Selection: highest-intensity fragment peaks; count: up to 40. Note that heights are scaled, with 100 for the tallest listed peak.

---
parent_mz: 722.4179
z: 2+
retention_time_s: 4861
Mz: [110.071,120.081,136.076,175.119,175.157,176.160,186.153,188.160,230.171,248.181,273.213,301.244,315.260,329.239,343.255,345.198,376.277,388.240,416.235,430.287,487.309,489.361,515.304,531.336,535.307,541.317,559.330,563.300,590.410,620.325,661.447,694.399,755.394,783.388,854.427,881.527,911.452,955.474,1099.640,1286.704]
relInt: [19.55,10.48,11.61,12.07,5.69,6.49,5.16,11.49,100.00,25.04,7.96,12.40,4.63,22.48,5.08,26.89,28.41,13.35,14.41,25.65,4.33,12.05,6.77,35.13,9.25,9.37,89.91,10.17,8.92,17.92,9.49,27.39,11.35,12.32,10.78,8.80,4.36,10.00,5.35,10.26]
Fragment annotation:
- 376.277: y(1)
- 489.361: y(2)
- 590.410: y(3)
- 661.447: y(4)
- 881.527: y(6)
- 1099.640: y(8)
- 345.198: b(1)
- 416.235: b(2)
- 563.300: b(3)
- 620.325: b(4)
- 783.388: b(5)
- 854.427: b(6)
- 955.474: b(7)
- 541.317: y(8)-H2O²⁺
- 388.240: a(2)
- 535.307: a(3)
- 755.394: a(5)
- 120.081: imm. F
- 136.076: imm. Y
- 230.171: tag ion
Sequences that fit:
* (tmt)-DAFGYATLK(tmt) [near certain, 99%]
Theoretical neutral mass: 1442.8175 Da | Intensity explained: 50% | Source protein: Rapamycin-insensitive companion of mTOR (RICTOR, Q6R327) | Protein positions: 1326-1334 | Taxon: Homo sapiens | Precursor neutral mass: 1442.821 Da

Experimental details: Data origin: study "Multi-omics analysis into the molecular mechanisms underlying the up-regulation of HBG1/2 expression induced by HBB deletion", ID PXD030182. Organism(s): Homo sapiens. Recorded for this sample: strain: HUDEP2; material: cells; mixed conditions: wild type and HBB knockout. Peptides were produced with trypsin as the protease. MS/MS on LTQ Orbitrap, fragmentation by HCD.